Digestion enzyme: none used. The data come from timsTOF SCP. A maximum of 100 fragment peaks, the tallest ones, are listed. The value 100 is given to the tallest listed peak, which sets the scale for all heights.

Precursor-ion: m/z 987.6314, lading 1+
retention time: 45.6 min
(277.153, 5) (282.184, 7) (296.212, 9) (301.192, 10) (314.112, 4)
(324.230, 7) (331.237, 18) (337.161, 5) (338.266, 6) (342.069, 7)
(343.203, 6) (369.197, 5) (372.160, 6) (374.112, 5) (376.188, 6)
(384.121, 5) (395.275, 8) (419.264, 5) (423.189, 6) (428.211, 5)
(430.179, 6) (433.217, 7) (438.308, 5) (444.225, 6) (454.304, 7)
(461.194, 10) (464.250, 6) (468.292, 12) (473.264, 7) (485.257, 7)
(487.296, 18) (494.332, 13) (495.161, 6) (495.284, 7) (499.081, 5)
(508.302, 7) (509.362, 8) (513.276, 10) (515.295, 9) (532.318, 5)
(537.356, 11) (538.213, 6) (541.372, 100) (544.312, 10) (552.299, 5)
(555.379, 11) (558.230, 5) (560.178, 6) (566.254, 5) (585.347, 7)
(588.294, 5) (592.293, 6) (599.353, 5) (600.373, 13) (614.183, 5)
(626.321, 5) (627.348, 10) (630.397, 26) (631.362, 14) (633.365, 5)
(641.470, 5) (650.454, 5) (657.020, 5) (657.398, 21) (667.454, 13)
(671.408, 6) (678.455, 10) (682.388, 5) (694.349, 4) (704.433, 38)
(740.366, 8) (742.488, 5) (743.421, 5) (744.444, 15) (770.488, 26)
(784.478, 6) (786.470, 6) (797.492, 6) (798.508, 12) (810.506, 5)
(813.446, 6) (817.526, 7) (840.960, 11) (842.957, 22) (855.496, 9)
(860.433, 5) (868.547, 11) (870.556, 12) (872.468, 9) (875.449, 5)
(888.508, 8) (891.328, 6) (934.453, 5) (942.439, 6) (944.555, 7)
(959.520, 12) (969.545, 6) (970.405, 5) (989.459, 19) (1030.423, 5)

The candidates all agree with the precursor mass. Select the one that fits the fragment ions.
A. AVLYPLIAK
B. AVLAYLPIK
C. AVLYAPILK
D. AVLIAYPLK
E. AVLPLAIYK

AVLYPLIAK, listed as A.

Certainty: firm, 98%
Fragment assignments: 324.230 = internal PLI, 331.237 = y_3, 487.296 = internal LYPL, 541.372 = y_5, 544.312 = b_5, 657.398 = b_6, 704.433 = y_6, 742.488 = a_7, 770.488 = b_7, 817.526 = y_7